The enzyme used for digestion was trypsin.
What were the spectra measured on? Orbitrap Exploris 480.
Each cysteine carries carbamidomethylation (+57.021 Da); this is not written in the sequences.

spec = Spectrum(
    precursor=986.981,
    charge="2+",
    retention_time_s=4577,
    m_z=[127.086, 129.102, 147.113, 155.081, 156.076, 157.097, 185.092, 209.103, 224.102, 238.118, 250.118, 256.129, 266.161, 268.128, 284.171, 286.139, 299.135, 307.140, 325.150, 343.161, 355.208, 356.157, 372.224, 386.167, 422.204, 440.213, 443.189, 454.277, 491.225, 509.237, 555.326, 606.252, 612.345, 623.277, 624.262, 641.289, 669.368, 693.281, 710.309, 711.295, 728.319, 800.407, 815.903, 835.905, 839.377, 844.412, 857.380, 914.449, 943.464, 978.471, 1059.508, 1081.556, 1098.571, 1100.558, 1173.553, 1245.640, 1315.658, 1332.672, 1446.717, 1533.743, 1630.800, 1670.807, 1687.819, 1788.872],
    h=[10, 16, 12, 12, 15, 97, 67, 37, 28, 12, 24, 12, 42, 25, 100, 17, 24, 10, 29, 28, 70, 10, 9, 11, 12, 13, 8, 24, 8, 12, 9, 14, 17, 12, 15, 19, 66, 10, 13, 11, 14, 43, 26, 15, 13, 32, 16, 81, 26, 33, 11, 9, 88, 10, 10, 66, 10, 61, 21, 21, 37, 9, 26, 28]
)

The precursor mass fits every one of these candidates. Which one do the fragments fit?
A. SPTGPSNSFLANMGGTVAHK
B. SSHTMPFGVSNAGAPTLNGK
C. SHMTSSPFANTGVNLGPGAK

Option: A; peptide: SPTGPSNSFLANMGGTVAHK. b and y ions matched to peaks: 28 for A, 3 for B and 5 for C.

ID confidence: confident, 99%
Assignments:
  127.086 internal GP-CO
  129.102 y1-H2O
  147.113 y1
  155.081 internal GP
  157.097 a2
  185.092 b2
  209.103 internal AH
  238.118 internal PTG-H2O
  256.129 internal PTG
  266.161 y2-H2O
  268.128 b3-H2O
  284.171 y2
  286.139 b3
  299.135 internal PSN
  325.150 b4-H2O
  343.161 b4
  355.208 y3
  356.157 internal GPSN
  386.167 internal PSNS
  422.204 b5-H2O
  440.213 b5
  454.277 y4
  509.237 b6-H2O
  555.326 y5
  612.345 y6
  623.277 b7-H2O
  624.262 b7-NH3
  641.289 b7
  669.368 y7
  710.309 b8-H2O
  711.295 b8-NH3
  728.319 b8
  800.407 y8
  815.903 y16^2
  835.905 y17-NH3^2
  844.412 y17^2
  857.380 b9-H2O
  914.449 y9
  943.464 y19^2
  978.471 parent-NH3^2
  1059.508 b11
  1098.571 y11
  1173.553 b12
  1245.640 y12
  1332.672 y13
  1446.717 y14
  1533.743 y15
  1630.800 y16
  1670.807 y17-NH3
  1687.819 y17
  1788.872 y18